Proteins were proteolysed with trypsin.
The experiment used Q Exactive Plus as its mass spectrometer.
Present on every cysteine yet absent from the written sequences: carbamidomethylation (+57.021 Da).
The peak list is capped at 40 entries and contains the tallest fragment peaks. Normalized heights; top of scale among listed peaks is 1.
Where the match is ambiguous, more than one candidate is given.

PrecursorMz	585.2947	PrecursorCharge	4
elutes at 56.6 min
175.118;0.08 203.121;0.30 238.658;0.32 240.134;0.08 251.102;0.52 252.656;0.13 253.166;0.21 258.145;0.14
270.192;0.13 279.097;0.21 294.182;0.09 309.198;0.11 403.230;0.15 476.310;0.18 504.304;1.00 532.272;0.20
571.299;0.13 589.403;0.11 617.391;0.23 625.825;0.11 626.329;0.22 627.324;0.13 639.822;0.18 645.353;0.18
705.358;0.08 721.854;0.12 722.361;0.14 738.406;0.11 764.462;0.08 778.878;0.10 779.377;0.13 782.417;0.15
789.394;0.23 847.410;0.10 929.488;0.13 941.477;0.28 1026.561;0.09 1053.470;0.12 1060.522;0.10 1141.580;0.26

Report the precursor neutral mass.
With 1.00728 as the proton mass, (m/z − 1.00728) × 4 = 2337.150 Da.

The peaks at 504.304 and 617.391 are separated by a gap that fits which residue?
The separation is 113.087, consistent with leucine or isoleucine (L/I) at residue mass 113.084.

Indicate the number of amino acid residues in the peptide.
The peptide has 19 residues.

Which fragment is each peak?
| m/z | ion |
|---|---|
| 403.230 | y4 |
| 532.272 | y5 |
| 645.353 | y6 |
| 782.417 | y7 |
| 929.488 | y8 |
| 1060.522 | y9 |
| 270.192 | b2 |
| 504.304 | b4 |
| 252.656 | b4++ |
| 617.391 | b5 |
| 309.198 | b5++ |
| 764.462 | b6 |
| 1026.561 | b8 |
| 1141.580 | b9 |
| 571.299 | b9++ |
| 639.822 | b10++ |
| 778.878 | b12++ |
| 847.410 | b13++ |
| 258.145 | y2-NH3 |
| 253.166 | b2-NH3 |
| 175.118 | b3-H2O++ |
| 476.310 | a4 |
| 779.377 | b12++ 13C |

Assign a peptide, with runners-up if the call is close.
{"IRPHLFFDDHMFHIEGAQK": "99%"}

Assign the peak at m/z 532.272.
m/z 532.272 is assigned as y5, that is, the last 5 residues (EGAQK), charge 1+.